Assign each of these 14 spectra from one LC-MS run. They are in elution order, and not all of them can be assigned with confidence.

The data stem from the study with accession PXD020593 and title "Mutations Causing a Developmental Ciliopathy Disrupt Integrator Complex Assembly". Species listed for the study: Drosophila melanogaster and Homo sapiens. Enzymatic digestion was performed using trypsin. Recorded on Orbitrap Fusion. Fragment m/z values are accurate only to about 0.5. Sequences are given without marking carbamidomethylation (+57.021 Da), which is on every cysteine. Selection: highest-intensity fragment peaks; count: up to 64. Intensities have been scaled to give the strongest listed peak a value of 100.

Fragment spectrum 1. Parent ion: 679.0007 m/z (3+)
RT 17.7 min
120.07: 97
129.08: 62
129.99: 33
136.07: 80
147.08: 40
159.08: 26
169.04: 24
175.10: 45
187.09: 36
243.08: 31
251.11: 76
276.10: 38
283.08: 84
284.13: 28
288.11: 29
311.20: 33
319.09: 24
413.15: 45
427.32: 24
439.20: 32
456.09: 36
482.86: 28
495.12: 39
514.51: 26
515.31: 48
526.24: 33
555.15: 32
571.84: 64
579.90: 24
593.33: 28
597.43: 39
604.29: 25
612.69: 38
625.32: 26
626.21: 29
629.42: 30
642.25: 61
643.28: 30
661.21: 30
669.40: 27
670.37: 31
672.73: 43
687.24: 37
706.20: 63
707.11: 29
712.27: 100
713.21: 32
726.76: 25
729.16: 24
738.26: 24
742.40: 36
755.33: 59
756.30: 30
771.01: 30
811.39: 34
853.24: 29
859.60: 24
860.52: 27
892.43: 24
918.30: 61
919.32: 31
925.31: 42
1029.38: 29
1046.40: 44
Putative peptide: LHEDPNFEQNVSVLHEK
Est. probability: 0.99
Alternative assignments: none
Measured neutral mass: 2033.980 Da | Order not shown by the fragments: L1-H2, E3-D4, P5-N6, E8-Q9
Labelled peaks:
147.08	y1
276.10	y2
413.15	y3
526.24	y4
625.32	y5
712.27	y6
811.39	y7
925.31	y8
771.01	y13^2+
514.51	y13^3+
251.11	b2
495.12	b4
706.20	b6
853.24	b7
427.32	b7^2+
612.69	b10^2+
755.33	b13^2+
129.08	y1-H2O
482.86	b8-H2O^2+
120.07	imm F
707.11	b6 M+1
713.21	y6 M+1

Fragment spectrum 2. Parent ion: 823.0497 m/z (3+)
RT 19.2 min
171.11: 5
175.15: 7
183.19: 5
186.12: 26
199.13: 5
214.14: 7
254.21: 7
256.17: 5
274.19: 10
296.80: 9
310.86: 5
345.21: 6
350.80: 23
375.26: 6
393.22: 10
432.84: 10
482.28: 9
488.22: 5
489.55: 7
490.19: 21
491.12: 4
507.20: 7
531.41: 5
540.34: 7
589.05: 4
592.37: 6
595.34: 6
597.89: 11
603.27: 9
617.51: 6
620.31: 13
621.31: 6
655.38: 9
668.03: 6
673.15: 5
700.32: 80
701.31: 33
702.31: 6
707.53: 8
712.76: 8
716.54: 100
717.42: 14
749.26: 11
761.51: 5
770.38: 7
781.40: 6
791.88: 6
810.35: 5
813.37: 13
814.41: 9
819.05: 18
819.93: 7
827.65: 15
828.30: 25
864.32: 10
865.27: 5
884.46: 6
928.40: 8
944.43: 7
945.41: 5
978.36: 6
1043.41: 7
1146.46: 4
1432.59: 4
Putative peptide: RVHNIEDNTDDDDDLPLSEVR
Est. probability: 0.99
Alternative assignments: none
Measured neutral mass: 2466.127 Da | Order not shown by the fragments: R1-H3, S18-E19
Labelled peaks:
175.15	y1
274.19	y2
490.19	y4
603.27	y5
700.32	y6
350.80	y6^2+
813.37	y7
928.40	y8
1043.41	y9
393.22	b3
507.20	b4
254.21	b4^2+
620.31	b5
310.86	b5^2+
749.26	b6
864.32	b7
432.84	b7^2+
978.36	b8
540.34	b9^2+
597.89	b10^2+
655.38	b11^2+
712.76	b12^2+
770.38	b13^2+
828.30	b14^2+
884.46	b15^2+
819.05	b14-H2O^2+
491.12	y4 M+1
621.31	b5 M+1
701.31	y6 M+1
814.41	y7 M+1
865.27	b7 M+1

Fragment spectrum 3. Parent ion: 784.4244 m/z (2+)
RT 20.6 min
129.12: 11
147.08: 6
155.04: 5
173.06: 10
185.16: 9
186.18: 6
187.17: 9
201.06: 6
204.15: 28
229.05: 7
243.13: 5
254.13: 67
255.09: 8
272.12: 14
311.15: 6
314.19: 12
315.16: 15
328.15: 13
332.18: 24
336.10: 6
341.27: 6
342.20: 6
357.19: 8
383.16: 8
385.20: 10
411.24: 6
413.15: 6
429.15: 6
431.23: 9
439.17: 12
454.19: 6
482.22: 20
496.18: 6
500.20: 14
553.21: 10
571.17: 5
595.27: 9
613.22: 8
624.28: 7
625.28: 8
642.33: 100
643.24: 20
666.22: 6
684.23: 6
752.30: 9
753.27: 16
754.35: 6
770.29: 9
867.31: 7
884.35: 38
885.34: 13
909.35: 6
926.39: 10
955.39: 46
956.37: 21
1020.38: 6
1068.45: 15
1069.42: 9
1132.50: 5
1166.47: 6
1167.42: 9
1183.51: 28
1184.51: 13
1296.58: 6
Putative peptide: ATVIDLANQPNVQGK
Est. probability: 0.99
Alternative assignments: none
Measured neutral mass: 1566.834 Da | Order not shown by the fragments: A1-T2, P10-N11
Labelled peaks:
147.08	y1
204.15	y2
332.18	y3
431.23	y4
642.33	y6
770.29	y7
884.35	y8
955.39	y9
1068.45	y10
1183.51	y11
1296.58	y12
173.06	b2
272.12	b3
385.20	b4
500.20	b5
613.22	b6
684.23	b7
926.39	b9
129.12	y1-H2O
314.19	y3-H2O
315.16	y3-NH3
413.15	y4-H2O
624.28	y6-H2O
625.28	y6-NH3
753.27	y7-NH3
867.31	y8-NH3
1166.47	y11-NH3
155.04	b2-H2O
254.13	b3-H2O
482.22	b5-H2O
595.27	b6-H2O
666.22	b7-H2O
909.35	b9-NH3
357.19	a4
643.24	y6 M+1
754.35	y7-NH3 M+1
885.34	y8 M+1
956.37	y9 M+1
1069.42	y10 M+1
1184.51	y11 M+1

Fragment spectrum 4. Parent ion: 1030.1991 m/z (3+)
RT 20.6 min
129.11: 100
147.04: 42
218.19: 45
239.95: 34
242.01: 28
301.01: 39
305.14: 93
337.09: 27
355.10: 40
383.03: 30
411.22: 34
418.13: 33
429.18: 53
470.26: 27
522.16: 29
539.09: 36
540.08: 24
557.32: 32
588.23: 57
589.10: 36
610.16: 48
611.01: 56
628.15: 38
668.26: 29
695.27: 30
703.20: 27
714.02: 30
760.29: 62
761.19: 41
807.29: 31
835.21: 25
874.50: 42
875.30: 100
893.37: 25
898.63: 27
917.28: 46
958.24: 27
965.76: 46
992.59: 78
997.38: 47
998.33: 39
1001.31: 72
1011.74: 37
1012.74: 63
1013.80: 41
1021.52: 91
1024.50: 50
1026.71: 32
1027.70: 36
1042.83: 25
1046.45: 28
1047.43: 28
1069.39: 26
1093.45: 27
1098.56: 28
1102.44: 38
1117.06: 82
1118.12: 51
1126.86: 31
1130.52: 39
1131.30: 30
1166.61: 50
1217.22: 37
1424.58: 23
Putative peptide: LKLDGETVSSGAGSSGGGVLSSSGSAPTTLRPR
Est. probability: 0.90
Alternative assignments: none
Measured neutral mass: 3087.575 Da | Order not shown by the fragments: L1-K2, G5-E6, S9-G11, A12-S15, G16-G24, S25-R33
Labelled peaks:
668.26	y22^3+
1117.06	y25^2+
1166.61	y26^2+
1217.22	y27^2+
1424.58	y31^2+
242.01	b2
355.10	b3
470.26	b4
695.27	b15^2+
1046.45	b24^2+
337.09	b3-H2O
1069.39	b11-H2O
992.59	y32^3+ or y22-H2O^2+
1024.50	precursor-H2O^3+

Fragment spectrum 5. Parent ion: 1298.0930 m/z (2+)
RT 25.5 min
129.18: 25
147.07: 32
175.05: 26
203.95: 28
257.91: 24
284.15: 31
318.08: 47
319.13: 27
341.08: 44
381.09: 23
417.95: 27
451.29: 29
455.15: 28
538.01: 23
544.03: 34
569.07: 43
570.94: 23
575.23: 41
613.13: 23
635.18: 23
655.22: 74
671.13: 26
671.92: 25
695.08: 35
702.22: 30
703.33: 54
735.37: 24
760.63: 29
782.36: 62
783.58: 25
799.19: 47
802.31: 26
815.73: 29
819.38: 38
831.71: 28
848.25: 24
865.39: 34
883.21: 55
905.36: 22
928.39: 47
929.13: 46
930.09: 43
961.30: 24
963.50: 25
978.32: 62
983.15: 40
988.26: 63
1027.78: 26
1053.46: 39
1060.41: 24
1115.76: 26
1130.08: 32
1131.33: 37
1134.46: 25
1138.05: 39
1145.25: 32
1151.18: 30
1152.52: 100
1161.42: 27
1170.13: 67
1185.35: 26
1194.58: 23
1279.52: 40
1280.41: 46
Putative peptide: WAPNENNM(ox)VIMPGYCVQGTVGNK
Est. probability: 0.55
Alternative assignments: WAPNENNMVIM(ox)PGYCVQGTVGNK [0.35]
Measured neutral mass: 2594.171 Da
Labelled peaks (best match):
147.07	y1
318.08	y3
575.23	y6
703.33	y7
802.31	y8
1279.52	y12
257.91	b2
1185.35	b10
129.18	y1-H2O
451.29	b4-H2O

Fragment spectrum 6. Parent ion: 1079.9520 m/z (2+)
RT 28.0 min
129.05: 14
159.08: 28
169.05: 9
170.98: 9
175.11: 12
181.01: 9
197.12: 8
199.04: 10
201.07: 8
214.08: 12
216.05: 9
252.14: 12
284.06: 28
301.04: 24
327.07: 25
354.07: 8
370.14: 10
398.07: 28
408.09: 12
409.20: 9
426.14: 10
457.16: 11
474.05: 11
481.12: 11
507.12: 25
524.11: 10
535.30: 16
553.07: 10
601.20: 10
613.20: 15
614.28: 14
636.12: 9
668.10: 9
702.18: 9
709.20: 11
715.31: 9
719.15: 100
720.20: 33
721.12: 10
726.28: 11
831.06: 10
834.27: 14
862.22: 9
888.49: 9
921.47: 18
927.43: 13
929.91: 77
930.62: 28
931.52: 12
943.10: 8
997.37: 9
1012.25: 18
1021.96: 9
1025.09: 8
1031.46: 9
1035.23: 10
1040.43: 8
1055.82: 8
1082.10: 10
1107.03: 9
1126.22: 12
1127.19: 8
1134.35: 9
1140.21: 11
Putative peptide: WNPTAGVCFEYDPDNSMR
Est. probability: 0.99
Alternative assignments: none
Measured neutral mass: 2157.889 Da | Order not shown by the fragments: W1-N2, T4-V7, C8-F9, P13-D14, N15-M17
Labelled peaks:
175.11	y1
507.12	y4
719.15	y6
834.27	y7
997.37	y8
1126.22	y9
929.91	y16^2+
301.04	b2
398.07	b3
726.28	b7
702.18	y6-NH3
284.06	b2-NH3
481.12	b4-H2O
553.07	b5-NH3
709.20	b7-NH3
370.14	a3
720.20	y6 M+1
1127.19	y9 M+1

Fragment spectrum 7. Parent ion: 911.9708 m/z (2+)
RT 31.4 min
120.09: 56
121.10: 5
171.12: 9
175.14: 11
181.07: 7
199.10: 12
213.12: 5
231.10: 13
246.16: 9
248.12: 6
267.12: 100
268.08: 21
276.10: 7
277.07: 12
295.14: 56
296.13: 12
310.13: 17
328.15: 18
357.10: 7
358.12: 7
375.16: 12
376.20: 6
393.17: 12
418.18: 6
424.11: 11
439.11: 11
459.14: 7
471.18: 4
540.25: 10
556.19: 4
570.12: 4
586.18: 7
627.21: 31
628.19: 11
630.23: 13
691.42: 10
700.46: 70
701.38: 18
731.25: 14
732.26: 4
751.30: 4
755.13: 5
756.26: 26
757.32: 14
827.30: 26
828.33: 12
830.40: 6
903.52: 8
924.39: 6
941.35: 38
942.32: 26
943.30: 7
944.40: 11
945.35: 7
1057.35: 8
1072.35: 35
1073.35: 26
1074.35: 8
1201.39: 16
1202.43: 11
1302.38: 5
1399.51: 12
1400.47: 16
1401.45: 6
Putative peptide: QFVIDYLNVTPDVSGR
Est. probability: 0.99
Alternative assignments: none
Measured neutral mass: 1821.927 Da | Order not shown by the fragments: Q1-F2, I4-Y6, P11-D12, V13-G15
Labelled peaks:
175.14	y1
418.18	y4
630.23	y6
731.25	y7
830.40	y8
944.40	y9
1057.35	y10
276.10	b2
375.16	b3
357.10	b3-H2O
471.18	b4-NH3
586.18	b5-NH3
248.12	a2
120.09	imm F
732.26	y7 M+1
945.35	y9 M+1

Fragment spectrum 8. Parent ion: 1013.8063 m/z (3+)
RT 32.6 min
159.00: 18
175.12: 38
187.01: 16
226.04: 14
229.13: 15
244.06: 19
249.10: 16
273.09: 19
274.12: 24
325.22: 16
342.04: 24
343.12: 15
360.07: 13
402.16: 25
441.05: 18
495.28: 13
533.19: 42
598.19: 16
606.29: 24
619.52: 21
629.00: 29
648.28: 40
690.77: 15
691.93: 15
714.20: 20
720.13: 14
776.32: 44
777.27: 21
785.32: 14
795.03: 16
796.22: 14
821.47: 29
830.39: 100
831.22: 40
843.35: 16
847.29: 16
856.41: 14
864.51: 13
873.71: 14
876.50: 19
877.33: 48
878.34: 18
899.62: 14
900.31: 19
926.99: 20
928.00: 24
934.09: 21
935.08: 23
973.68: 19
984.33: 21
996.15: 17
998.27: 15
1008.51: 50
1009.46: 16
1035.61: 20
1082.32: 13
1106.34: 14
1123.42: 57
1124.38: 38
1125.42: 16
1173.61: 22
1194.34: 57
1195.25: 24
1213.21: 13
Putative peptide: (pyro)-QLVENFDKDTTLSNASVADMTQDMQVR
Est. probability: 0.99
Alternative assignments: none
Measured neutral mass: 3038.397 Da | Order not shown by the fragments: Q1-F6, D7-D9, T11-N14, S16-V17
Labelled peaks:
175.12	y1
274.12	y2
402.16	y3
533.19	y4
648.28	y5
776.32	y6
877.33	y7
1008.51	y8
1123.42	y9
1194.34	y10
690.77	y12^2+
934.09	y17^2+
984.33	y18^2+
714.20	b6
1173.61	b10
795.03	b14^2+
830.39	b15^2+
821.47	b15-H2O^2+
1106.34	y20^2+ or y9-NH3
777.27	y6 M+1
878.34	y7 M+1
1009.46	y8 M+1
1124.38	y9 M+1
1195.25	y10 M+1

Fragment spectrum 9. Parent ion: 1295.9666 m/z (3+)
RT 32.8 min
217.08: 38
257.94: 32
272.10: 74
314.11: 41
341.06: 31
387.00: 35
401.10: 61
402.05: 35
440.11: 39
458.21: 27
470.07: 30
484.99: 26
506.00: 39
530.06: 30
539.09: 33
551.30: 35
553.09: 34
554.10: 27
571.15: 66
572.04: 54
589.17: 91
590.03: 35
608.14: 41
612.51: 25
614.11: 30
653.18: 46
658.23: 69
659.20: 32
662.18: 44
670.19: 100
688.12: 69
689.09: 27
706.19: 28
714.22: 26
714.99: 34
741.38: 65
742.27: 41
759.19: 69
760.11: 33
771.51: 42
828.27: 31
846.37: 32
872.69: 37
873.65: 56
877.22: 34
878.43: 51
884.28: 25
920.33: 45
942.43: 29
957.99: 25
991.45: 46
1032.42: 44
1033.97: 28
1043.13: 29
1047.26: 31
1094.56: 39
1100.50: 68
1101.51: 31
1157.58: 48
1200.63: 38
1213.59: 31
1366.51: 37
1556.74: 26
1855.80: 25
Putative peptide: STSETTVASYQPFSSTQNDVAQETIISEIIKEEPR
Est. probability: 0.90
Alternative assignments: none
Measured neutral mass: 3884.878 Da | Order not shown by the fragments: S1-T5, T6-V7, A8-Q11, P12-S14, T16-Q22, T24-I25, S27-E28, P34-R35
Labelled peaks:
272.10	y2
401.10	y3
530.06	y4
658.23	y5
884.28	y7
1100.50	y9
1213.59	y10
714.22	y12^2+
1556.74	y13
1157.58	y20^2+
1200.63	y21^2+
1366.51	y24^2+
506.00	b5
706.19	b7
589.17	b6-H2O
1033.97	y18-NH3^2+ or y18-H2O^2+
590.03	b6-H2O M+1
659.20	y5 M+1

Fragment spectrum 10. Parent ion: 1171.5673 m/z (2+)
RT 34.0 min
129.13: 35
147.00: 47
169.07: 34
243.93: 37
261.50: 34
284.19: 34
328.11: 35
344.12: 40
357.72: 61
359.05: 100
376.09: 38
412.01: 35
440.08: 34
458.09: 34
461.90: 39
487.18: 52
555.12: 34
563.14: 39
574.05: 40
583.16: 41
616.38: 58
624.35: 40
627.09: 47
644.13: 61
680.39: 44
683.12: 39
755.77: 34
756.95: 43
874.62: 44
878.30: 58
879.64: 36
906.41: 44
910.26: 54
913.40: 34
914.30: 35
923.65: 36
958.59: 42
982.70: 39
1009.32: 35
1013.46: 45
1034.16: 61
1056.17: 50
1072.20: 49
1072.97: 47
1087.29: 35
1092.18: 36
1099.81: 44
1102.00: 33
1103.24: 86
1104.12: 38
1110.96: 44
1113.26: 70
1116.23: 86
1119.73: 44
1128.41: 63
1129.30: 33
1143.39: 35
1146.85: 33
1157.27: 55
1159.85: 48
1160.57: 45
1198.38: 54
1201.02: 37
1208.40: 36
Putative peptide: NDEVDAIEDDVDVVVVEGSPVK
Est. probability: 0.90
Alternative assignments: none
Measured neutral mass: 2341.120 Da | Order not shown by the fragments: N1-E3, D5-A6, I7-D10, V11-V13, G18-V21
Labelled peaks:
147.00	y1
487.18	y5
616.38	y6
913.40	y9
359.05	b3
458.09	b4
644.13	b6
1116.23	b10
440.08	b4-H2O
555.12	b5-H2O
627.09	b6-NH3

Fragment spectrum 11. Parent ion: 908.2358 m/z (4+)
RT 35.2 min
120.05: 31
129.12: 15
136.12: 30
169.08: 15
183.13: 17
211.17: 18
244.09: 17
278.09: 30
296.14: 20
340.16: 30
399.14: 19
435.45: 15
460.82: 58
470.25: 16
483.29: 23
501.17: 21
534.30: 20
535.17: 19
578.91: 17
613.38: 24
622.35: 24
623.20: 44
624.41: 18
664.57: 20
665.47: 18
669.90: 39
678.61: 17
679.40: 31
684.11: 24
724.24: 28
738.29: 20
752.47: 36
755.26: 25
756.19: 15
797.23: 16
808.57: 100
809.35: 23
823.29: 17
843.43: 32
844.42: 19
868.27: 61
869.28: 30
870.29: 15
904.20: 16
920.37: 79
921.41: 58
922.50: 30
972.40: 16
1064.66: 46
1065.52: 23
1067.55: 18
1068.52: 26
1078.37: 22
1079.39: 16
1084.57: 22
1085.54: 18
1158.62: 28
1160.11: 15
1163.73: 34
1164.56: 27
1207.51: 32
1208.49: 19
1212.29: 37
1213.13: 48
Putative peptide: IPGMPGMIAPLEPPTPILSHPESSLFPVTPLTHR
Est. probability: 0.90
Alternative assignments: none
Measured neutral mass: 3628.914 Da | Order not shown by the fragments: I1-M4, P5-M7, P14-T15, P16-L25, P30-R34
Labelled peaks:
623.20	y5
724.24	y6
823.29	y7
920.37	y8
460.82	y8^2+
1067.55	y9
534.30	y9^2+
1064.66	y19^2+
1163.73	y21^2+
1212.29	y22^2+
808.57	y22^3+
399.14	b4
684.11	b7
797.23	b8
868.27	b9
483.29	b10^2+
1078.37	b11
1207.51	b12
120.05	imm F
869.28	b9 M+1
921.41	y8 M+1
1079.39	b11 M+1
1208.49	b12 M+1

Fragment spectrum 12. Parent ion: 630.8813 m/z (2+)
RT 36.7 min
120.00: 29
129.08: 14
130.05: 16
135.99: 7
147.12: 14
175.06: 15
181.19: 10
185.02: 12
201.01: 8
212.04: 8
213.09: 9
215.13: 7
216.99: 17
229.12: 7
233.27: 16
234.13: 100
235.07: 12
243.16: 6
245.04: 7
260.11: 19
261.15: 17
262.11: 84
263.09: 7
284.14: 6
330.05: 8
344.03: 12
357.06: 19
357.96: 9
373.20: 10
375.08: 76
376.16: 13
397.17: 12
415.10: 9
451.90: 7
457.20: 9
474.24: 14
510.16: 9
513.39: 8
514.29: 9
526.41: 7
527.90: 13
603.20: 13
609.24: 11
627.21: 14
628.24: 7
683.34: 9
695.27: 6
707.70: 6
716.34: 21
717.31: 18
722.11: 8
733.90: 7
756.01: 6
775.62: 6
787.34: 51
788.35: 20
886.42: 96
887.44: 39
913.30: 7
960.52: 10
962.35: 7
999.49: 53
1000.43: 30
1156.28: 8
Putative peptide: NFIVALETILK
Est. probability: 0.99
Alternative assignments: none
Measured neutral mass: 1259.748 Da | Order not shown by the fragments: N1-F2, V4-A5, E7-T8
Labelled peaks:
147.12	y1
260.11	y2
373.20	y3
603.20	y5
716.34	y6
886.42	y8
999.49	y9
262.11	b2
375.08	b3
129.08	y1-H2O
130.05	y1-NH3
243.16	y2-NH3
245.04	b2-NH3
357.06	b3-H2O
234.13	a2
457.20	b4-NH3 or y4-NH3
474.24	y4 or b4
787.34	y7 or b7
120.00	imm F
376.16	b3 M+1
887.44	y8 M+1
1000.43	y9 M+1

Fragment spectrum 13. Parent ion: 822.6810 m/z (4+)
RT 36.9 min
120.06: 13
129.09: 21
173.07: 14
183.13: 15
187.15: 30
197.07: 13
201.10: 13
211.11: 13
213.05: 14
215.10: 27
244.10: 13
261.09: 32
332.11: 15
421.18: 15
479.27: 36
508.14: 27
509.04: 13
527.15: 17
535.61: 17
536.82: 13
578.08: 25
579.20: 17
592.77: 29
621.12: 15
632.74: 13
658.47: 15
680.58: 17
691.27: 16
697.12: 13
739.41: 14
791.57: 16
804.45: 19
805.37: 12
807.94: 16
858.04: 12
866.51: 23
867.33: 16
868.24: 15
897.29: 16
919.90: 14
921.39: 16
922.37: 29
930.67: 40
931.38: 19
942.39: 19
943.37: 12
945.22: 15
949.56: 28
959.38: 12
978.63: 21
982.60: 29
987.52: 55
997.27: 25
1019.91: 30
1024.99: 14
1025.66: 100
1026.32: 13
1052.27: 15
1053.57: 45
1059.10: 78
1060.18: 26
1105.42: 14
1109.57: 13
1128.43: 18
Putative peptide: ITEAERELQNMLQEDELRDAVLLVFANK
Est. probability: 0.99
Alternative assignments: none
Measured neutral mass: 3286.695 Da | Order not shown by the fragments: E3-L8, Q13-V21, L23-V24, N27-K28
Labelled peaks:
261.09	y2
332.11	y3
479.27	y4
691.27	y6
804.45	y7
930.67	y16^2+
987.52	y17^2+
1109.57	y19^2+
1059.10	y27^3+
215.10	b2
942.39	b8
592.77	b10^2+
129.09	y1-H2O
244.10	y2-NH3
197.07	b2-H2O
187.15	a2
658.47	b11^2+ or y17^3+
866.51	y15^2+ or b22^3+
120.06	imm F
805.37	y7 M+1
943.37	b8 M+1

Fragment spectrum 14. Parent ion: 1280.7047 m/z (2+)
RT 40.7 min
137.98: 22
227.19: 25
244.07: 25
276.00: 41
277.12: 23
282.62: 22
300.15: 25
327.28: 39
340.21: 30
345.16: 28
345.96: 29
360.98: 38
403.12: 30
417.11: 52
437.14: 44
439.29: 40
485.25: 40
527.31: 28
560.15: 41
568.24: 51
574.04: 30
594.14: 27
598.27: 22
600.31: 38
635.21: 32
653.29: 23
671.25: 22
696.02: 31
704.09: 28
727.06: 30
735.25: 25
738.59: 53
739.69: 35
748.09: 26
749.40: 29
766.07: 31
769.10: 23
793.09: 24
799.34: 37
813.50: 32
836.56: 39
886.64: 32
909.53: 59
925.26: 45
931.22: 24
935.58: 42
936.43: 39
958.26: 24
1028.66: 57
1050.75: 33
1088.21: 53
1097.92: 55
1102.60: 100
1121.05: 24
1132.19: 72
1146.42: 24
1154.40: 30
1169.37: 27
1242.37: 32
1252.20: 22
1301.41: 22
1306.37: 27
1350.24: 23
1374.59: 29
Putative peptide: QVLLMYPIMSTGNTVLQAVNVLR
Est. probability: 0.60
Alternative assignments: none
Measured neutral mass: 2559.395 Da
Labelled peaks:
600.31	y5
671.25	y6
799.34	y7
653.29	y6-H2O
793.09	y15-H2O^2+
568.24	b5-NH3